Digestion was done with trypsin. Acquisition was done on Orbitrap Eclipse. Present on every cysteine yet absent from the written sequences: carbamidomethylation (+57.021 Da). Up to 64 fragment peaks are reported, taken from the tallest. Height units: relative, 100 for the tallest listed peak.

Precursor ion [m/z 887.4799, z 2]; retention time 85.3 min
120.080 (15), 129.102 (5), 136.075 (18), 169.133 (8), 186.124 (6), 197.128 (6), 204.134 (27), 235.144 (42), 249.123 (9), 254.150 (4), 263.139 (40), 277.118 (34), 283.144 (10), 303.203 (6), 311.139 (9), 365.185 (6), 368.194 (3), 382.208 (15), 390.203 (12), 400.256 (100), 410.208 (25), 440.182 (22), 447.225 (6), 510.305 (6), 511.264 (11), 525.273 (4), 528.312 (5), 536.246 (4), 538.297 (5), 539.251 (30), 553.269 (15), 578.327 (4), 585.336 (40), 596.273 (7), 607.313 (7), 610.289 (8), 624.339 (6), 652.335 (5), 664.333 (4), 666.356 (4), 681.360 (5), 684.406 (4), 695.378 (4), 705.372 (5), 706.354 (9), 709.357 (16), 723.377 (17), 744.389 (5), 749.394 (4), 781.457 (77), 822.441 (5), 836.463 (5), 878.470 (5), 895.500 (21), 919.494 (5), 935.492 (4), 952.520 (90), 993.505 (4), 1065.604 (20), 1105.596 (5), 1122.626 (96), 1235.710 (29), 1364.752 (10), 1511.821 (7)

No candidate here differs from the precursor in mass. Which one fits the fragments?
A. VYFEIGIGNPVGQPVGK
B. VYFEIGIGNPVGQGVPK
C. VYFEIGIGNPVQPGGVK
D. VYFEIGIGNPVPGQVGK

A

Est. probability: 99%
Fragment assignments:
- 120.080: imm. F
- 129.102: y1-H2O
- 136.075: imm. Y
- 169.133: PV-CO internal
- 186.124: y2-H2O
- 197.128: PV internal
- 204.134: y2
- 235.144: a2
- 249.123: FE-CO internal
- 254.150: PVG internal
- 263.139: b2
- 277.118: FE internal
- 283.144: YF-CO internal
- 303.203: y3
- 311.139: YF internal
- 368.194: GNPV internal
- 382.208: a3
- 390.203: FEI internal
- 400.256: y4
- 410.208: b3
- 440.182: YFE internal
- 447.225: FEIG internal
- 528.312: y5
- 539.251: b4
- 553.269: YFEI internal
- 578.327: PVGQPV internal
- 585.336: y6
- 624.339: a5
- 652.335: b5
- 681.360: a6
- 684.406: y7
- 709.357: b6
- 781.457: y8
- 822.441: b7
- 878.470: p-H2O^2
- 895.500: y9
- 935.492: y10-NH3
- 952.520: y10
- 993.505: b9
- 1065.604: y11
- 1105.596: y12-NH3
- 1122.626: y12
- 1235.710: y13
- 1364.752: y14
- 1511.821: y15